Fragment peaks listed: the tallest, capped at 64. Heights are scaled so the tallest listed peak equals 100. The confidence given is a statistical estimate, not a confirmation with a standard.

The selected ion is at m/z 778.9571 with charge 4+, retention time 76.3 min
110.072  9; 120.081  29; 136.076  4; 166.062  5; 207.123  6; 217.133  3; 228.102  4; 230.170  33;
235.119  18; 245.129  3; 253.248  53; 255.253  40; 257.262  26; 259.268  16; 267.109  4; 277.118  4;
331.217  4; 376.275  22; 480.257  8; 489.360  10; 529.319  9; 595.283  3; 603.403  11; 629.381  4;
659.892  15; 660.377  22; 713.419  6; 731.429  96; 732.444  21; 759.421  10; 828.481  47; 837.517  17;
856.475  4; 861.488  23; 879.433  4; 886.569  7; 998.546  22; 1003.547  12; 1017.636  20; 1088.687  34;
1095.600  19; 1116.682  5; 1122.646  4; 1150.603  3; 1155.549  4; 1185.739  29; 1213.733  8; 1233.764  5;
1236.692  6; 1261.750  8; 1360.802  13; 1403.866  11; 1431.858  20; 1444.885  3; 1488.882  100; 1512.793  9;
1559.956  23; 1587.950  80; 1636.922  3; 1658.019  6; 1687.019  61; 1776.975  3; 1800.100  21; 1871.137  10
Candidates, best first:
  [+229.1629]-TLTDK[+229.1629]PFGIGVVLAFPHEENLK[+229.1629] [99%]
Calculated mass: 3111.7941 Da
Mass error: +1.7 ppm
Intensity explained: 55%
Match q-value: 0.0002
Organism: Pisum sativum
Precursor neutral mass: 3111.799 Da
Order not shown by the fragments: L2-D4, P6-F7
Assignments:
376.28	y1 +K[+229.1629]
489.36	y2 +L
603.40	y3 +N
732.44	y4 +E
861.49	y5 +E
998.55	y6 +H
1095.60	y7 +P
331.22	b1 +[+229.1629]-T
660.38	b4 +LTD
1017.64	b5 +K[+229.1629]
1261.75	b7 +PF
659.89	b8^2 +G
1431.86	b9 +I
1488.88	b10 +G
1587.95	b11 +V
1687.02	b12 +V
1800.10	b13 +L
1871.14	b14 +A
1233.76	a7
1403.87	a9
1559.96	a11
207.12	internal PH-28
217.13	internal PF-28
235.12	internal PH
245.13	internal PF
267.11	internal HE
110.07	immonium H
120.08	immonium F
230.17	intact tag

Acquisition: Sample organism: Lathyrus oleraceus subsp. oleraceus. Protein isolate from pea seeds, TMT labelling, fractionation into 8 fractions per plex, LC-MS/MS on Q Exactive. Recorded for this sample: material: seed protein isolate. Digestion was done with trypsin. The instrument was Q Exactive.